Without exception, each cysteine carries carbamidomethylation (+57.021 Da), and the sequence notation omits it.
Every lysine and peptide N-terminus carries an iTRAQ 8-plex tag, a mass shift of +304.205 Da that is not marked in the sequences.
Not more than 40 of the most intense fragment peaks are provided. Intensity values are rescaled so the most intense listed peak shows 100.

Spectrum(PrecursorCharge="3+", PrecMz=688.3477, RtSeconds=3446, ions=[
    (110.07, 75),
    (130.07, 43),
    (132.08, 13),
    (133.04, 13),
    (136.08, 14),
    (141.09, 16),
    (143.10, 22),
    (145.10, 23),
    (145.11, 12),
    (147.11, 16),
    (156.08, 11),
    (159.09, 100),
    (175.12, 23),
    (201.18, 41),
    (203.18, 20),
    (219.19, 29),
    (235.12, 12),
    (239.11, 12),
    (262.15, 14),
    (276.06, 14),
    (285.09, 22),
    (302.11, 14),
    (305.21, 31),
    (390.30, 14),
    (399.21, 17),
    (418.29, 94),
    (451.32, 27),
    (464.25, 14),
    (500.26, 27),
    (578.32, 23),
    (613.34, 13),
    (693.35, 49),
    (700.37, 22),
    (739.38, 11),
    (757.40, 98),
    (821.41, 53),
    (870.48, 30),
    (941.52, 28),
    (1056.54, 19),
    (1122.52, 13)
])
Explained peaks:
y1 175.12
y2 262.15
y3 399.21
y4 500.26
y5 613.34
y6 700.37
y7 757.40
y8 870.48
y9 941.52
y10 1056.54
b1 418.29
b2 578.32
b3 693.35
b4 821.41
b6 1122.52
y7-H2O 739.38
a1 390.30
internal TH 239.11
internal CD 276.06
internal WD 302.11
imm H 110.07
imm C(cam) 133.04
imm W 159.09
Plausible peptides:
- ICDQWDALGSLTHSR, probability 99%
PTMs: only the fixed ones | Chemical formula: C81[13C]7H139N26[15N]O28S | Monoisotopic mass: 2062.0209 Da | Matched intensity: 68% | Bonds covered: 14 of 14 | Protein's organism: Homo sapiens | Observed mass: 2062.021 Da

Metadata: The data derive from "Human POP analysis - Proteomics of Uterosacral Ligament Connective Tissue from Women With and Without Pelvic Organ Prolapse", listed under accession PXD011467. Origin (species): Homo sapiens. Experimental condition: material: uterosacral ligament connective tissue. enzyme=trypsin. The experiment used Q Exactive as its mass spectrometer.